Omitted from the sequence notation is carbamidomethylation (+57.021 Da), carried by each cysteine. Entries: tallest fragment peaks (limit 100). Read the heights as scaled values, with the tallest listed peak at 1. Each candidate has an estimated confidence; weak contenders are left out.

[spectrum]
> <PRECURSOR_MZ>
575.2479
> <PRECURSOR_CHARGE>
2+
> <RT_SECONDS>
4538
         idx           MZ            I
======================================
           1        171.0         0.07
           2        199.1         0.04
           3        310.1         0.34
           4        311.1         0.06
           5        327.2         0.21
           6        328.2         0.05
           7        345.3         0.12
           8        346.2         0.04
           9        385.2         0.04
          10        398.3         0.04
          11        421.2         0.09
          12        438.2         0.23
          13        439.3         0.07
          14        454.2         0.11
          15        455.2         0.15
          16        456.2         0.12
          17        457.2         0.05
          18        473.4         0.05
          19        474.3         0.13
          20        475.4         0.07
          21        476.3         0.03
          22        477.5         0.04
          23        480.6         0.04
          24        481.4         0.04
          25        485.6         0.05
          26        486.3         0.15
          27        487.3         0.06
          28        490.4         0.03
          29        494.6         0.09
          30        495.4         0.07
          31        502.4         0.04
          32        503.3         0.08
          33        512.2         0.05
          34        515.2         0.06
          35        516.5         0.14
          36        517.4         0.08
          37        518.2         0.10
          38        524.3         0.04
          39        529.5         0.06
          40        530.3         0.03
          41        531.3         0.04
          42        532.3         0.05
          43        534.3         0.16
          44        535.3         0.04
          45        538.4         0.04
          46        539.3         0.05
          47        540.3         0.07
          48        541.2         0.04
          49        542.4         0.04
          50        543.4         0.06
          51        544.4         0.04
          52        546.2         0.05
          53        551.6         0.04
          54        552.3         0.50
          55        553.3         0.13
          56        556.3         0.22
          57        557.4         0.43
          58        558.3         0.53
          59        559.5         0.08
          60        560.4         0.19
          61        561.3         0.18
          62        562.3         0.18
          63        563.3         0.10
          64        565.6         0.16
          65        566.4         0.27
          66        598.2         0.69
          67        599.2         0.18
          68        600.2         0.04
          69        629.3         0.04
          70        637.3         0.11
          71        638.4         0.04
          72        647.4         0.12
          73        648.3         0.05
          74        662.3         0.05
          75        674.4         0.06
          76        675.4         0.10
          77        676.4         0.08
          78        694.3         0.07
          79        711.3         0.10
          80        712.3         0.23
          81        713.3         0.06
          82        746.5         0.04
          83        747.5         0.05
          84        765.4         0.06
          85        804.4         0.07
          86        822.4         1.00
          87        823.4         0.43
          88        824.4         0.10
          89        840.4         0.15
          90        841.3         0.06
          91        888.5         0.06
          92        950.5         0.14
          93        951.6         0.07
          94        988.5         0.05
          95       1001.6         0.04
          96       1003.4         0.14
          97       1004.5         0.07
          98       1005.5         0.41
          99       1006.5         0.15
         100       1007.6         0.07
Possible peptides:
1. TSSYLCQYQ (99%)
PTMs: only the fixed ones
Formula: C49H72N12O18S
Theoretical neutral mass: 1148.4808 Da
Precursor error: +0.4 ppm
Matched intensity: 41%
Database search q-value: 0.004
Source protein: EGF-containing fibulin-like extracellular matrix protein 1 (EFEMP1, Q12805)
Measured neutral mass: 1148.481 Da
Annotation:
- y2, 310.1
- y3, 438.2
- y4, 598.2
- y5, 711.3
- b5, 552.3
- b6, 712.3
- b7, 840.4
- b8, 1003.4
- b2-H2O, 171.0
- b5-H2O, 534.3
- b7-H2O, 822.4
- a5, 524.3
- b4-H2O or y3-NH3, 421.2
- parent-H2O++, 566.4
- b5-H2O M+1, 535.3
- b5 M+1, 553.3
- y4 M+1, 599.2
- b6 M+1, 713.3
- b7-H2O M+1, 823.4
- b7 M+1, 841.3
- b8 M+1, 1004.5

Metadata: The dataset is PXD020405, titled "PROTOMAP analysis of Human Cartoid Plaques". organism=Homo sapiens. Sample details: material: carotid atherosclerotic plaque tissue; clinical group: carotid atherosclerosis; method: SDS-PAGE in-gel tryptic digest, label-free LC-MS/MS; fraction: gel band 9. Digested with trypsin. Fragmentation = CID. Fragment masses are of low resolution, good to about 0.5 m/z.